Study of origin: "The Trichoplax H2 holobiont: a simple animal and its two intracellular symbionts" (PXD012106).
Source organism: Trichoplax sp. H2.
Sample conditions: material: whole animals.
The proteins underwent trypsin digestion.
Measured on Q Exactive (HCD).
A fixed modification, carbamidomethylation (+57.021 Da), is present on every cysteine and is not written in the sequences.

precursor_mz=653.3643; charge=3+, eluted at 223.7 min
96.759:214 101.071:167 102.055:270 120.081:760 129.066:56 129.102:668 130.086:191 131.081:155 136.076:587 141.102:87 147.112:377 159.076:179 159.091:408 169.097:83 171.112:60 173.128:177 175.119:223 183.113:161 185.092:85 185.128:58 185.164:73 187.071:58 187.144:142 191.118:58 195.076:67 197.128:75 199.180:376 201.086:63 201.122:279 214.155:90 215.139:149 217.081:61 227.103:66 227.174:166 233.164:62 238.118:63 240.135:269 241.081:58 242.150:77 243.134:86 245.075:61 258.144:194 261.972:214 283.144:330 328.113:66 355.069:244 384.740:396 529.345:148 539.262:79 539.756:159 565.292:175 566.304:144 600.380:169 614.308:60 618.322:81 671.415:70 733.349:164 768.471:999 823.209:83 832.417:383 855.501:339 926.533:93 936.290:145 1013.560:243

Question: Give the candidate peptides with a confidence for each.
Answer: AFKEAADVISASPAALQLR (prob. 99%)

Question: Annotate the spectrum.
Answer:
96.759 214 ?
101.071 167 Q immonium
102.055 270 E immonium
120.081 760 F immonium
129.066 56 ?
129.102 668 ?
130.086 191 ?
131.081 155 ?
136.076 587 ?
141.102 87 ?
147.112 377 ?
159.076 179 ?
159.091 408 ?
169.097 83 ?
171.112 60 ?
173.128 177 ?
175.119 223 y1
183.113 161 ?
185.092 85 ?
185.128 58 ?
185.164 73 ?
187.071 58 ?
187.144 142 ?
191.118 58 a2
195.076 67 ?
197.128 75 ?
199.180 376 ?
201.086 63 ?
201.122 279 ?
214.155 90 ?
215.139 149 ?
217.081 61 ?
227.103 66 ?
227.174 166 ?
233.164 62 ?
238.118 63 ?
240.135 269 int(PAA)
241.081 58 ?
242.150 77 ?
243.134 86 ?
245.075 61 ?
258.144 194 ?
261.972 214 ?
283.144 330 ?
328.113 66 ?
355.069 244 ?
384.740 396 y7++
529.345 148 y4
539.262 79 ?
539.756 159 ?
565.292 175 ?
566.304 144 ?
600.380 169 y5
614.308 60 ?
618.322 81 b6
671.415 70 y6
733.349 164 b7
768.471 999 y7
823.209 83 ?
832.417 383 b8
855.501 339 y8
926.533 93 y9
936.290 145 ?
1013.560 243 y10

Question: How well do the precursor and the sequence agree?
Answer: The theoretical m/z is 653.3617, which gives an error of +4.0 ppm.

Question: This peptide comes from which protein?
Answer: Band 7 domain-containing protein (TRIADDRAFT_63487, B3RKW0, Trichoplax adhaerens), residues 237 to 255.

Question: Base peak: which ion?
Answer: The identity of the m/z 768.471 peak is y7: the last 7 residues (PAALQLR), charge 1+.